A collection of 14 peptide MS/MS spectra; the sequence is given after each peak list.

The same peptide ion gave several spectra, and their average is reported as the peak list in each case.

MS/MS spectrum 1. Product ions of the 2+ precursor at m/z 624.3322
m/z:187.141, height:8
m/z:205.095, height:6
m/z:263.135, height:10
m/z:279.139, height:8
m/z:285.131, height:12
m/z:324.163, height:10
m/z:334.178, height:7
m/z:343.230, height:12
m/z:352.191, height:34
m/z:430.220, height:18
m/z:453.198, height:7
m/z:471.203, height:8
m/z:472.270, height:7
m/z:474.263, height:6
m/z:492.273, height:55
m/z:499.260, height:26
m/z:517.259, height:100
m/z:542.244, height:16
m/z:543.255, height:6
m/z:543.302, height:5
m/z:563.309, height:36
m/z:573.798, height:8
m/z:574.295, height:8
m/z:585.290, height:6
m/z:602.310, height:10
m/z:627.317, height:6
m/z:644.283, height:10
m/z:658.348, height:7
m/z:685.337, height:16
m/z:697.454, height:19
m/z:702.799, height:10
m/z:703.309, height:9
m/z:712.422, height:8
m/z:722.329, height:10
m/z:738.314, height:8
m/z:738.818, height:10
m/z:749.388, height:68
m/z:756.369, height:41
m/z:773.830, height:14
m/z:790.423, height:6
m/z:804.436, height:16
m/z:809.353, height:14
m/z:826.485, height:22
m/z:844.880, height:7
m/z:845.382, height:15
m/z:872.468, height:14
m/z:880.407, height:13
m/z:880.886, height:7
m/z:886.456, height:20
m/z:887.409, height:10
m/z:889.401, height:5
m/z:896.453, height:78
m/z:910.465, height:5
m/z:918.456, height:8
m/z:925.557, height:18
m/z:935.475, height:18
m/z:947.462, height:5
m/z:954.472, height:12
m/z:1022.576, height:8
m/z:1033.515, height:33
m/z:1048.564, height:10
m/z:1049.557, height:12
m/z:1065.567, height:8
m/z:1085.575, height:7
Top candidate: TIHFWAPTFK
Probability correct: 99%
PTMs: none
Intensity explained: 56%
Bond coverage: 7 of 9
Order not fixed by the main ion series: P7-T8, F9-K10
Peak identities:
m/z 187.141: a(2)
m/z 285.131: int. HF
m/z 334.178: b(3)-H2O
m/z 352.191: b(3)
m/z 471.203: int. HFW
m/z 474.263: y(4)-H2O
m/z 492.273: y(4)
m/z 499.260: b(4)
m/z 517.259: y(8)++
m/z 542.244: int. HFWA
m/z 543.255: int. HFWA 13C
m/z 563.309: y(5)
m/z 573.798: y(9)++
m/z 574.295: y(9)++ 13C
m/z 685.337: b(5)
m/z 749.388: y(6)
m/z 756.369: b(6)
m/z 896.453: y(7)
m/z 954.472: b(8)
m/z 1033.515: y(8)

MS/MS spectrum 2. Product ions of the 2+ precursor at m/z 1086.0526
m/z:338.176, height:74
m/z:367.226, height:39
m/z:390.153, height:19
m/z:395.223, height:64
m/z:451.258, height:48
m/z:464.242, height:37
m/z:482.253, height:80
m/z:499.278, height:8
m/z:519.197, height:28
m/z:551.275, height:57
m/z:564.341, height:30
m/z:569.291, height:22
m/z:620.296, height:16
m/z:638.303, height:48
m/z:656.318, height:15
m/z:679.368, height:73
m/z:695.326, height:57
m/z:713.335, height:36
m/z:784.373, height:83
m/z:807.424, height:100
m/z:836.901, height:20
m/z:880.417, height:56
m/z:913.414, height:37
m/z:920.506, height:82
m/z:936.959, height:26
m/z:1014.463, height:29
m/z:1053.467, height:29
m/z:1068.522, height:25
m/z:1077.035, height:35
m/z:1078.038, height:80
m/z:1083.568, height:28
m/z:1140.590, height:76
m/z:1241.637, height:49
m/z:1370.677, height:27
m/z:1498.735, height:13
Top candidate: QGIISSSGAETGYLQDLIYR
Probability correct: 99%
PTMs: none
Intensity explained: 72%
Bond coverage: 14 of 19
Order not fixed by the main ion series: Q1-I3, G8-A9, Y19-R20
Peak identities:
m/z 338.176: y(2)
m/z 395.223: b(4)-NH3
m/z 451.258: y(3)
m/z 482.253: b(5)-NH3
m/z 499.278: b(5)
m/z 564.341: y(4)
m/z 569.291: b(6)-NH3
m/z 656.318: b(7)-NH3
m/z 679.368: y(5)
m/z 713.335: b(8)-NH3
m/z 784.373: b(9)-NH3
m/z 807.424: y(6)
m/z 836.901: y(15)++
m/z 880.417: y(16)++
m/z 913.414: b(10)-NH3
m/z 920.506: y(7)
m/z 936.959: y(17)++
m/z 1014.463: b(11)-NH3
m/z 1077.035: precursor-H2O++
m/z 1083.568: y(8)
m/z 1140.590: y(9)
m/z 1241.637: y(10)
m/z 1370.677: y(11)
m/z 1498.735: y(13)

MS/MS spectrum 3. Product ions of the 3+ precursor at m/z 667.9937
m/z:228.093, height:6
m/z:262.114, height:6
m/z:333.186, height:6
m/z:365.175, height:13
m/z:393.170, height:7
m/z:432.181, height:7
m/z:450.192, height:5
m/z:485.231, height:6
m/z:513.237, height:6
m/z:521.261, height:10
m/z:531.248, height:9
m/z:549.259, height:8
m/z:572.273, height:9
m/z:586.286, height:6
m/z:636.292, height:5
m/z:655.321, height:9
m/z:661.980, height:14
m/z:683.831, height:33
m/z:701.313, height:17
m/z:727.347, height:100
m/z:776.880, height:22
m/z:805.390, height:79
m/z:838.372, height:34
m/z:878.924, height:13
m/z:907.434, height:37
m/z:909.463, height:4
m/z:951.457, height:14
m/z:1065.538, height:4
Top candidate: STGFGVSGGSTLIHEFYSR
Probability correct: 99%
PTMs: none
Intensity explained: 95%
Bond coverage: 11 of 18
Order not fixed by the main ion series: S1-T2, G9-L12, F16-R19
Peak identities:
m/z 228.093: b(3)-H2O
m/z 262.114: int. GFG
m/z 365.175: a(4)
m/z 393.170: b(4)
m/z 432.181: b(5)-H2O
m/z 450.192: b(5)
m/z 521.261: a(6)
m/z 531.248: b(6)-H2O
m/z 549.259: b(6)
m/z 572.273: y(4)
m/z 586.286: y(16)+++
m/z 636.292: b(7)
m/z 655.321: y(11)++
m/z 661.980: precursor-H2O+++
m/z 683.831: y(12)++
m/z 701.313: y(5)
m/z 727.347: y(13)++
m/z 776.880: y(14)++
m/z 805.390: y(15)++
m/z 838.372: y(6)
m/z 878.924: y(16)++
m/z 907.434: y(17)++
m/z 951.457: y(7)

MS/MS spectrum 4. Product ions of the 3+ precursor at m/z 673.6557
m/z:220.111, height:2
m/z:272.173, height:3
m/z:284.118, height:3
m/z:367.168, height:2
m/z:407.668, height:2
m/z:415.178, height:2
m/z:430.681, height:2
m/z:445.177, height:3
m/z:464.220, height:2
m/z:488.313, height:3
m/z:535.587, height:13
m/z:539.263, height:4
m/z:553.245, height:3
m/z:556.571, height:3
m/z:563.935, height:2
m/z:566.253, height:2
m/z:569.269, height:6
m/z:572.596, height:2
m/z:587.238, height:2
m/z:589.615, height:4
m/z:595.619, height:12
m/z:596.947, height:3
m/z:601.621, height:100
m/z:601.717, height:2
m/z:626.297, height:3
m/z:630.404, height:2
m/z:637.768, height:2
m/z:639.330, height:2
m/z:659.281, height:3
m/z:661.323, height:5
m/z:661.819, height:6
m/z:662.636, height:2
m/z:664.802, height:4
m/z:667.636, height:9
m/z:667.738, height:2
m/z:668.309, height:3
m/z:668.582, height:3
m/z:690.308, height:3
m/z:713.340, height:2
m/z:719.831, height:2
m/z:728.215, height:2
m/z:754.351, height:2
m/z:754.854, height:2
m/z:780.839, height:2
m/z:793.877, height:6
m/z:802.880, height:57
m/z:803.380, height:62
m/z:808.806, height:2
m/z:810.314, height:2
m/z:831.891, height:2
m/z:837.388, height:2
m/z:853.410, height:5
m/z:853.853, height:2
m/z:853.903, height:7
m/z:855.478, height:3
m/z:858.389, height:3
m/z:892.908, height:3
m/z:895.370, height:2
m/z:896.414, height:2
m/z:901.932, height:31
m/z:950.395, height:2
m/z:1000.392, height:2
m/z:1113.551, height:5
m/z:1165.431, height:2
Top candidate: SEPTPADAHGSDHSAASILR
Probability correct: 90%
PTMs: none
Intensity explained: 72%
Bond coverage: 7 of 19
Order not fixed by the main ion series: S1-E2, A6-D7, A8-H9, G10-A16, S17-R20
Peak identities:
m/z 284.118: int. PAD
m/z 367.168: int. HSAA
m/z 415.178: b(4)
m/z 488.313: y(4)
m/z 569.269: y(17)+++
m/z 601.621: y(18)+++
m/z 661.323: y(13)++
m/z 661.819: y(13)++ 13C
m/z 667.636: precursor-H2O+++
m/z 754.351: y(15)++
m/z 754.854: y(15)++ 13C
m/z 793.877: y(16)-H2O++
m/z 802.880: y(16)++
m/z 803.380: y(16)++ 13C
m/z 853.410: y(17)++
m/z 853.903: y(17)++ 13C
m/z 892.908: y(18)-H2O++
m/z 901.932: y(18)++
m/z 1113.551: y(11)

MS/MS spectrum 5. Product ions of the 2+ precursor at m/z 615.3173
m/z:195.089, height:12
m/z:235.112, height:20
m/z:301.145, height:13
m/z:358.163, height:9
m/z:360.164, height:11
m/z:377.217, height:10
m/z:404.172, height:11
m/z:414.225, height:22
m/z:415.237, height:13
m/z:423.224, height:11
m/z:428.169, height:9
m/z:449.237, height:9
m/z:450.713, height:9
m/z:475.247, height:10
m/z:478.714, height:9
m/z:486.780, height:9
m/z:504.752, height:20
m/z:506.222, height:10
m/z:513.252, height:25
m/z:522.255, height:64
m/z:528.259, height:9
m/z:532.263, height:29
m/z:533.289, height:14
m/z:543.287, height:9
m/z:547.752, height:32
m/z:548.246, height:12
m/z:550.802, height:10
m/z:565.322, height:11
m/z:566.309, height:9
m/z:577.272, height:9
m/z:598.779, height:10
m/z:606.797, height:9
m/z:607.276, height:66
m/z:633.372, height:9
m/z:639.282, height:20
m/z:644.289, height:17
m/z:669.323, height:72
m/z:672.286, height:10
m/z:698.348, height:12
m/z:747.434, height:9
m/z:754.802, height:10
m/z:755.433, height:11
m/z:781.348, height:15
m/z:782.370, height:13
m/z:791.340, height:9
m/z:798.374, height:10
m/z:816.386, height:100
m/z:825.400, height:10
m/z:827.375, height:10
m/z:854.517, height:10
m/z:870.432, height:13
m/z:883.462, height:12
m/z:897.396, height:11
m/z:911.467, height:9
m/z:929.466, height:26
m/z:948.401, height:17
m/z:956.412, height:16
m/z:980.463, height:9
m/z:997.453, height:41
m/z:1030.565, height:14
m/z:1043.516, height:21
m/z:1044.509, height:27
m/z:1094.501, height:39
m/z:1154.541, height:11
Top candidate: SVNLFHGGVGDK
Probability correct: 99%
PTMs: none
Intensity explained: 41%
Bond coverage: 7 of 11
Order not fixed by the main ion series: S1-V2, G8-V9, G10-K12
Peak identities:
m/z 301.145: b(3)
m/z 414.225: b(4)
m/z 475.247: y(5)
m/z 513.252: y(10)-H2O++
m/z 522.255: y(10)++
m/z 532.263: y(6)
m/z 543.287: b(5)-H2O
m/z 606.797: precursor-NH3++
m/z 669.323: y(7)
m/z 698.348: b(6)
m/z 798.374: y(8)-H2O
m/z 816.386: y(8)
m/z 883.462: a(9)
m/z 911.467: b(9)
m/z 929.466: y(9)
m/z 1043.516: y(10)
m/z 1044.509: y(10) 13C

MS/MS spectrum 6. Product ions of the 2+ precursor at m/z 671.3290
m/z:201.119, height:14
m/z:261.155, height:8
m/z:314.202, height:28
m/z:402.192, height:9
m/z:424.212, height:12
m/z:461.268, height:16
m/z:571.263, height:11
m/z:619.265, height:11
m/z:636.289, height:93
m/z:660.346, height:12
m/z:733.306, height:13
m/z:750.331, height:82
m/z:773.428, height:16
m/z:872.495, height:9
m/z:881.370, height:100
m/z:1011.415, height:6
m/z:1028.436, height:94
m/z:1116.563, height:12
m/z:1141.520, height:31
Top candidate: SLLFMNPDNYK
Probability correct: 99%
PTMs: none
Intensity explained: 90%
Bond coverage: 6 of 10
Order not fixed by the main ion series: S1-L2, P7-D8, N9-K11
Peak identities:
m/z 201.119: b(2)
m/z 261.155: int. LF
m/z 314.202: b(3)
m/z 424.212: y(3)
m/z 461.268: b(4)
m/z 571.263: y(9)++
m/z 619.265: y(5)-NH3
m/z 636.289: y(5)
m/z 733.306: y(6)-NH3
m/z 750.331: y(6)
m/z 881.370: y(7)
m/z 1011.415: y(8)-NH3
m/z 1028.436: y(8)
m/z 1141.520: y(9)

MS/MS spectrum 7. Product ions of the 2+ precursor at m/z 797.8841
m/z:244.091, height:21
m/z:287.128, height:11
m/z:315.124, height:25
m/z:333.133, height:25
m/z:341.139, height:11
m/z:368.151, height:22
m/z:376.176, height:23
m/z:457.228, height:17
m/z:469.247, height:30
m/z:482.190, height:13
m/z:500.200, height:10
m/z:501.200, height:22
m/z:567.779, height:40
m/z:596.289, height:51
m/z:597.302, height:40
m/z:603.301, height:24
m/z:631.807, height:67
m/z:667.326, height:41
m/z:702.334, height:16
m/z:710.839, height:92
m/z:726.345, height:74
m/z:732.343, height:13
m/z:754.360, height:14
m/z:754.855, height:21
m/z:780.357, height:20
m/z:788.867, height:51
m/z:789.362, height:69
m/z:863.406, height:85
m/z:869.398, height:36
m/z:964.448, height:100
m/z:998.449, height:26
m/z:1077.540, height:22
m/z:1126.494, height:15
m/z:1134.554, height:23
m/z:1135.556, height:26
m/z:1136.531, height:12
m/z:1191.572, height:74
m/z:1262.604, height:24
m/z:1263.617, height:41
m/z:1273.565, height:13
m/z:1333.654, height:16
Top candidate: SSSAAGGLTHEQFFR
Probability correct: 99%
PTMs: none
Intensity explained: 80%
Bond coverage: 12 of 14
Order not fixed by the main ion series: F14-R15
Peak identities:
m/z 244.091: b(3)-H2O
m/z 287.128: int. SAAG
m/z 315.124: b(4)-H2O
m/z 333.133: b(4)
m/z 368.151: int. THE
m/z 469.247: y(3)
m/z 500.200: b(7)-H2O
m/z 567.779: y(9)++
m/z 596.289: y(10)++
m/z 597.302: y(4)
m/z 631.807: y(11)++
m/z 667.326: y(12)++
m/z 702.334: y(13)-NH3++
m/z 726.345: y(5)
m/z 732.343: b(9)
m/z 754.360: y(14)++
m/z 754.855: y(14)++ 13C
m/z 788.867: precursor-H2O++
m/z 789.362: precursor-NH3++
m/z 863.406: y(6)
m/z 869.398: b(10)
m/z 964.448: y(7)
m/z 998.449: b(11)
m/z 1077.540: y(8)
m/z 1126.494: b(12)
m/z 1134.554: y(9)
m/z 1135.556: y(9) 13C
m/z 1191.572: y(10)
m/z 1262.604: y(11)
m/z 1273.565: b(13)
m/z 1333.654: y(12)

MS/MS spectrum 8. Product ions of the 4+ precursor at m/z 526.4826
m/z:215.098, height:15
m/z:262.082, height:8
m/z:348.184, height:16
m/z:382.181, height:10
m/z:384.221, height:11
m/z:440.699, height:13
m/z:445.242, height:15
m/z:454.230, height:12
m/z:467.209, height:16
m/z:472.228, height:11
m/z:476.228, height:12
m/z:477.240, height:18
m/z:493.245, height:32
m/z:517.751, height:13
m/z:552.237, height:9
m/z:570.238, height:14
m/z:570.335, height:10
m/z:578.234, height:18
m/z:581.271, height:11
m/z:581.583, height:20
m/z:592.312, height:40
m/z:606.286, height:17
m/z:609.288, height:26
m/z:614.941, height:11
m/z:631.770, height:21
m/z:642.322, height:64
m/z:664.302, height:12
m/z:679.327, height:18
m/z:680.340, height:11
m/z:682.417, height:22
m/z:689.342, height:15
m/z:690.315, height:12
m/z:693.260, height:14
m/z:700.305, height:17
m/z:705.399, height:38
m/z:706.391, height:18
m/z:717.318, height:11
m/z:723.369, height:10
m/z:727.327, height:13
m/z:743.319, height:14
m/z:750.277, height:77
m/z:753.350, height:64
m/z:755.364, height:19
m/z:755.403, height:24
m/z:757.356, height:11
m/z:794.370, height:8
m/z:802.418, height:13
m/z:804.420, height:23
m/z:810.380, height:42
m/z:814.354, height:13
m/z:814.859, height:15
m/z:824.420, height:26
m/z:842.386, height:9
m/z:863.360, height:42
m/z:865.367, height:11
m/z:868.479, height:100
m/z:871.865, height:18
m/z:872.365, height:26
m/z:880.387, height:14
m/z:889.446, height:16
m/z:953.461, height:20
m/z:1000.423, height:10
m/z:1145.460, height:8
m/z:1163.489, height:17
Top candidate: TC[+57.0215]VDEVHVYHLGDDDGSGK
Probability correct: 99%
PTMs: carbamidomethylation on C2
Intensity explained: 28%
Bond coverage: 12 of 18
Order not fixed by the main ion series: T1-C2, E5-V6, G16-K19
Peak identities:
m/z 262.082: b(2)
m/z 348.184: y(4)
m/z 467.209: y(13)+++
m/z 552.237: b(9)++
m/z 578.234: y(6)
m/z 581.583: y(16)+++
m/z 631.770: y(12)++
m/z 693.260: y(7)
m/z 700.305: y(13)++
m/z 750.277: y(8)
m/z 814.354: y(15)++
m/z 814.859: y(15)++ 13C
m/z 863.360: y(9)
m/z 871.865: y(16)++
m/z 872.365: y(16)++ 13C
m/z 1000.423: y(10)
m/z 1145.460: y(11)-H2O
m/z 1163.489: y(11)

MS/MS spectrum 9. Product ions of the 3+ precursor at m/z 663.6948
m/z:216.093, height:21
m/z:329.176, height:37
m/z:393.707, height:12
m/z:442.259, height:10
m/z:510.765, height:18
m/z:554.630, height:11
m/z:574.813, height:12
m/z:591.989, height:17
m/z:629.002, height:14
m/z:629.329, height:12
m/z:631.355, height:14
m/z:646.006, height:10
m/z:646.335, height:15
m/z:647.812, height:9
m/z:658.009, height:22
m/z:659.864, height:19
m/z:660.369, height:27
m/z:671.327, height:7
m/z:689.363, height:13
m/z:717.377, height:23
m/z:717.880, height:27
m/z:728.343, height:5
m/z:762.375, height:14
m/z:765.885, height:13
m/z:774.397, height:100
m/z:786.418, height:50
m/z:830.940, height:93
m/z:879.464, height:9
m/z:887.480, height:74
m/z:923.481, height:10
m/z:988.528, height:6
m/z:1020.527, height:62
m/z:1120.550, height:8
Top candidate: SQLLNDGLKPHPGC[+57.0215]LLAR
Probability correct: 99%
PTMs: carbamidomethylation on C14
Intensity explained: 85%
Bond coverage: 11 of 17
Order not fixed by the main ion series: S1-Q2, G13-R18
Peak identities:
m/z 216.093: b(2)
m/z 329.176: b(3)
m/z 442.259: b(4)
m/z 510.765: y(9)++
m/z 574.813: y(10)++
m/z 591.989: y(16)+++
m/z 631.355: y(11)++
m/z 658.009: precursor-NH3+++
m/z 659.864: y(12)++
m/z 660.369: y(12)++ 13C
m/z 671.327: b(6)
m/z 689.363: y(6)
m/z 717.377: y(13)++
m/z 717.880: y(13)++ 13C
m/z 728.343: b(7)
m/z 765.885: y(14)-NH3++
m/z 774.397: y(14)++
m/z 786.418: y(7)
m/z 830.940: y(15)++
m/z 887.480: y(16)++
m/z 923.481: y(8)
m/z 1020.527: y(9)

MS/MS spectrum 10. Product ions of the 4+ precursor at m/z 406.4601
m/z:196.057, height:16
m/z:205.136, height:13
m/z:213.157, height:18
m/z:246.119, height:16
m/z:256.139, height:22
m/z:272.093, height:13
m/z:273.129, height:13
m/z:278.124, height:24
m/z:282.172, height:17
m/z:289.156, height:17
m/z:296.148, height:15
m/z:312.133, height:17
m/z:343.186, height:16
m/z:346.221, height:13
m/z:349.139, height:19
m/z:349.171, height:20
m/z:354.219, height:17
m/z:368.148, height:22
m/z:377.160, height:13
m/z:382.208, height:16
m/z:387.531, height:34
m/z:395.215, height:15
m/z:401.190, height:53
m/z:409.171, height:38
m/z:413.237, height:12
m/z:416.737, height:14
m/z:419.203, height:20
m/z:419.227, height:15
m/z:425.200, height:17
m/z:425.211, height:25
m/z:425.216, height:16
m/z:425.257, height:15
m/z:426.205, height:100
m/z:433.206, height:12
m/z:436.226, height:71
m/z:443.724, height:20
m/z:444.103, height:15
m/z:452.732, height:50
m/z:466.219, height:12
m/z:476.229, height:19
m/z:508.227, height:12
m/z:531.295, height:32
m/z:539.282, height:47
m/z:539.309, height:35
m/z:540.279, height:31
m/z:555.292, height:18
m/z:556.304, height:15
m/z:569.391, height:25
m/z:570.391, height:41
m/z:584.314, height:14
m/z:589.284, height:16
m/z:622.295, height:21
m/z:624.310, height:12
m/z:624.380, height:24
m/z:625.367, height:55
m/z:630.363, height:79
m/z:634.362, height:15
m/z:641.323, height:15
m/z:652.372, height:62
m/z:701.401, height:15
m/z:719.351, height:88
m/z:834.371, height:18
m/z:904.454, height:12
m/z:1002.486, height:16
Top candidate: RGPDILHDPWFNR
Probability correct: 99%
PTMs: none
Intensity explained: 40%
Bond coverage: 8 of 12
Order not fixed by the main ion series: R1-D4, N12-R13
Peak identities:
m/z 289.156: y(2)
m/z 395.215: b(7)++
m/z 409.171: b(4)-NH3
m/z 419.203: y(3)-NH3
m/z 426.205: b(4)
m/z 436.226: y(3)
m/z 443.724: b(8)-H2O++
m/z 452.732: b(8)++
m/z 539.282: b(5)
m/z 540.279: b(5) 13C
m/z 622.295: y(4)
m/z 624.380: a(6)
m/z 634.362: b(6)-H2O
m/z 652.372: b(6)
m/z 719.351: y(5)
m/z 834.371: y(6)
m/z 904.454: b(8)

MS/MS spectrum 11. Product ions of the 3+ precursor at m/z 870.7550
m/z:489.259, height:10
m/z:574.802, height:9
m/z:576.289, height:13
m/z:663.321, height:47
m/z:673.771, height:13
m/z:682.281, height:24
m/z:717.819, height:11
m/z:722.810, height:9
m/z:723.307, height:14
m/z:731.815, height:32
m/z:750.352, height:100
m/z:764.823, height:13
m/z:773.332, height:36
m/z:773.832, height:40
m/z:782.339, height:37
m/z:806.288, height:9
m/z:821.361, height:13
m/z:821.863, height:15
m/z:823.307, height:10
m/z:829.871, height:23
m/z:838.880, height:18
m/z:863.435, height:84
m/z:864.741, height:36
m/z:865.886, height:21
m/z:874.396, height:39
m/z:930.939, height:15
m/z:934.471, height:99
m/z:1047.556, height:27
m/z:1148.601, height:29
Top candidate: QSC[+57.0215]YFHPLTNDVTIALSSSNLDK
Probability correct: 90%
PTMs: carbamidomethylation on C3
Intensity explained: 94%
Bond coverage: 10 of 22
Order not fixed by the main ion series: Q1-H6, P7-D11, N20-K23
Peak identities:
m/z 489.259: y(4)
m/z 574.802: y(11)++
m/z 576.289: y(5)
m/z 663.321: y(6)
m/z 673.771: b(11)-NH3++
m/z 682.281: b(11)++
m/z 722.810: b(12)-H2O++
m/z 723.307: b(12)-NH3++
m/z 731.815: b(12)++
m/z 750.352: y(7)
m/z 773.332: b(13)-H2O++
m/z 773.832: b(13)-NH3++
m/z 782.339: b(13)++
m/z 806.288: b(6)-NH3
m/z 823.307: b(6)
m/z 829.871: b(14)-H2O++
m/z 838.880: b(14)++
m/z 863.435: y(8)
m/z 864.741: precursor-H2O+++
m/z 865.886: b(15)-NH3++
m/z 874.396: b(15)++
m/z 930.939: b(16)++
m/z 934.471: y(9)
m/z 1047.556: y(10)
m/z 1148.601: y(11)

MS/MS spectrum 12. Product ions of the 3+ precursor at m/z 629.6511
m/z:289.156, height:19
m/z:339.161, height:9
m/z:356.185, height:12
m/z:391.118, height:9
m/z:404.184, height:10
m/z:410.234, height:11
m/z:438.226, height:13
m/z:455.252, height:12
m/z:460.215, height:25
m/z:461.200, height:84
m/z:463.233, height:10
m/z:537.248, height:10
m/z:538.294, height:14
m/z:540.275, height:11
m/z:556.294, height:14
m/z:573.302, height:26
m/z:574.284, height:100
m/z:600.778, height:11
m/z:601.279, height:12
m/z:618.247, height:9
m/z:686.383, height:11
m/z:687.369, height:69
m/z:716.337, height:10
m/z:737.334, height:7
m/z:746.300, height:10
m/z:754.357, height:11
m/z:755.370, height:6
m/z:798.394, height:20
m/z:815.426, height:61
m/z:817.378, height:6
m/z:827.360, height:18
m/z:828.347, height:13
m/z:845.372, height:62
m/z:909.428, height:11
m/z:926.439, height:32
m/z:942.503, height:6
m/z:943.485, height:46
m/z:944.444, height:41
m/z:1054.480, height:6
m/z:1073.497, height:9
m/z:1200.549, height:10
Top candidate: QINVTC[+57.0215]EVQQLLGN[+0.9840]NR
Probability correct: 90%
Other possibilities: QINVTC[+57.0215]EVQQLLGNN[+0.9840]R (10%)
PTMs: carbamidomethylation on C6 and deamidation on N14
Intensity explained: 78%
Bond coverage: 12 of 15
Order not fixed by the main ion series: Q1-N3, N15-R16
Peak identities for the leading candidate:
m/z 289.156: y(2)
m/z 339.161: b(3)-NH3
m/z 356.185: b(3)
m/z 391.118: int. TC[+57.0215]E
m/z 404.184: y(3)
m/z 438.226: b(4)-NH3
m/z 455.252: b(4)
m/z 461.200: y(4)
m/z 538.294: b(5)-H2O
m/z 556.294: b(5)
m/z 574.284: y(5)
m/z 687.369: y(6)
m/z 716.337: b(6)
m/z 798.394: y(7)-NH3
m/z 815.426: y(7)
m/z 817.378: a(7)
m/z 827.360: b(7)-H2O
m/z 828.347: b(7)-NH3
m/z 845.372: b(7)
m/z 926.439: b(8)-H2O
m/z 943.485: y(8)
m/z 944.444: b(8)
m/z 1054.480: b(9)-H2O
m/z 1200.549: b(10)

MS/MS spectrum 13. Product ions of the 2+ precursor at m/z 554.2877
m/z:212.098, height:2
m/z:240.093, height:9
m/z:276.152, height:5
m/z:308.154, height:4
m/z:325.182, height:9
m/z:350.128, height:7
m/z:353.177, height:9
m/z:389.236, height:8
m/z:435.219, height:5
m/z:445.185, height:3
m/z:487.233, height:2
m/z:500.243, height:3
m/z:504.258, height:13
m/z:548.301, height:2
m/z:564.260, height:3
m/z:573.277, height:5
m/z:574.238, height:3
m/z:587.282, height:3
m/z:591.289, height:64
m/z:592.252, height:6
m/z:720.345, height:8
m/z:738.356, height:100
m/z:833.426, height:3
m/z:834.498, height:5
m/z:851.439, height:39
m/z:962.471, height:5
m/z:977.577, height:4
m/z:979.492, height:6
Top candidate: QQIFSDLEK
Probability correct: 99%
PTMs: none
Intensity explained: 86%
Bond coverage: 7 of 8
Order not fixed by the main ion series: E8-K9
Peak identities:
m/z 240.093: b(2)-NH3
m/z 276.152: y(2)
m/z 350.128: int. FSD
m/z 353.177: b(3)-NH3
m/z 389.236: y(3)
m/z 445.185: int. SDLE
m/z 487.233: y(4)-NH3
m/z 500.243: b(4)-NH3
m/z 504.258: y(4)
m/z 573.277: y(5)-H2O
m/z 591.289: y(5)
m/z 720.345: y(6)-H2O
m/z 738.356: y(6)
m/z 833.426: y(7)-H2O
m/z 851.439: y(7)
m/z 962.471: y(8)-NH3
m/z 979.492: y(8)

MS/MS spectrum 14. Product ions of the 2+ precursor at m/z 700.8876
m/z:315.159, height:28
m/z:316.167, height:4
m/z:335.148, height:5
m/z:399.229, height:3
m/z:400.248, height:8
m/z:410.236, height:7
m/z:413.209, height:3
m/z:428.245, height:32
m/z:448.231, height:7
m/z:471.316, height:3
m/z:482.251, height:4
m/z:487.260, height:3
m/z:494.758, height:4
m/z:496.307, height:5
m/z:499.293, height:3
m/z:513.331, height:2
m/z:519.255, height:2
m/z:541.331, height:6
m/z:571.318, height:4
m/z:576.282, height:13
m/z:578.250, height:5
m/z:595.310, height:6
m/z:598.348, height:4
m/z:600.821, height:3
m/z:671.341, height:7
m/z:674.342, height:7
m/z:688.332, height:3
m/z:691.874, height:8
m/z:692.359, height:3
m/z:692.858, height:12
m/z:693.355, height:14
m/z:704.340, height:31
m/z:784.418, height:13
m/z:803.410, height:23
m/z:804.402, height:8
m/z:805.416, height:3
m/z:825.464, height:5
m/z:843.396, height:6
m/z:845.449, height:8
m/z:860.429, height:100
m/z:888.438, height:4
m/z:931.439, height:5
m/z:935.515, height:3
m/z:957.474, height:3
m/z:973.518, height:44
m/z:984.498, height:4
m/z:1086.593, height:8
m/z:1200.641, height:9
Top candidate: SINLLGVQQIC[+57.0215]R
Probability correct: 99%
PTMs: carbamidomethylation on C11
Intensity explained: 76%
Bond coverage: 9 of 11
Order not fixed by the main ion series: S1-I2, C11-R12
Peak identities:
m/z 315.159: b(3)
m/z 316.167: b(3) 13C
m/z 335.148: y(2)
m/z 400.248: a(4)
m/z 410.236: b(4)-H2O
m/z 413.209: int. GVQQ
m/z 428.245: b(4)
m/z 448.231: y(3)
m/z 487.260: y(8)++
m/z 513.331: a(5)
m/z 541.331: b(5)
m/z 576.282: y(4)
m/z 598.348: b(6)
m/z 600.821: y(10)++
m/z 691.874: precursor-H2O++
m/z 692.359: precursor-NH3++
m/z 704.340: y(5)
m/z 803.410: y(6)
m/z 804.402: y(6) 13C
m/z 805.416: y(6) 13C2
m/z 825.464: b(8)
m/z 843.396: y(7)-NH3
m/z 860.429: y(7)
m/z 935.515: b(9)-H2O
m/z 973.518: y(8)
m/z 1086.593: y(9)
m/z 1200.641: y(10)

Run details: The analysed material came from Zea mays. Note that fragmentation was by CID.